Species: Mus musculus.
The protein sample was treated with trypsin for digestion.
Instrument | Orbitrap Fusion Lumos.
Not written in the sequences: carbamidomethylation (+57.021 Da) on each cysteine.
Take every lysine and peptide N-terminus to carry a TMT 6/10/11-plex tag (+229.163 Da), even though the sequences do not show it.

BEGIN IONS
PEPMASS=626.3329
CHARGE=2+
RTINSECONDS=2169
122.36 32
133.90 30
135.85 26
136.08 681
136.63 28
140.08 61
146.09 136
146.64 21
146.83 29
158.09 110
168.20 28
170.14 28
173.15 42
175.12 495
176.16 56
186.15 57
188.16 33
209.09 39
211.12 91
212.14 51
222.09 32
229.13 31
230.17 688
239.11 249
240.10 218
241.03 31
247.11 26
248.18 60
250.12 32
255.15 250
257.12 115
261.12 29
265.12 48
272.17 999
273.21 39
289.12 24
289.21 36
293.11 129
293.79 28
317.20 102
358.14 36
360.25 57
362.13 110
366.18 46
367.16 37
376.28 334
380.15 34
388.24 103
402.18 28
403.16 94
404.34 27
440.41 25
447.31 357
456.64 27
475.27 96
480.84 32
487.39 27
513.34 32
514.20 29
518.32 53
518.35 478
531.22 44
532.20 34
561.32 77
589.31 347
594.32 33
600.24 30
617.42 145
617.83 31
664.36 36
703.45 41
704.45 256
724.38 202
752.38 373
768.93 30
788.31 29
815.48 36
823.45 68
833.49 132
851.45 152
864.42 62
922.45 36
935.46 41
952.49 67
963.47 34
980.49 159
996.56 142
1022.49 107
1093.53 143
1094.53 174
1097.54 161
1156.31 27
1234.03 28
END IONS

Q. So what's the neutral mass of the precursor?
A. 1250.651 Da, i.e. (m/z − 1.00728) × 2.

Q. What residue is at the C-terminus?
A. Arginine [R].

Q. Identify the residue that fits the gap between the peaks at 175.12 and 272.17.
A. The spacing of 97.05 matches proline (P), whose residue mass is 97.05.

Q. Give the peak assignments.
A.
y2 272.17
tag ion 230.17
immonium Y 136.08
y1 175.12
b5 752.38
b4 589.31
y2-17 255.15
a5 724.38
b7 980.49
b6 851.45
y1-17 158.09
b2 388.24
b1 317.20
b3 475.27
a4 561.32
a6 823.45
a7 952.49
y7 864.42
a2 360.25
y8 935.46
a1 289.21
b7-17 963.47

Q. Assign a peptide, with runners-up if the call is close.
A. SASNYVEPR
Certainty: 99%
Runners-up: -

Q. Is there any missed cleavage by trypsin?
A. There are none.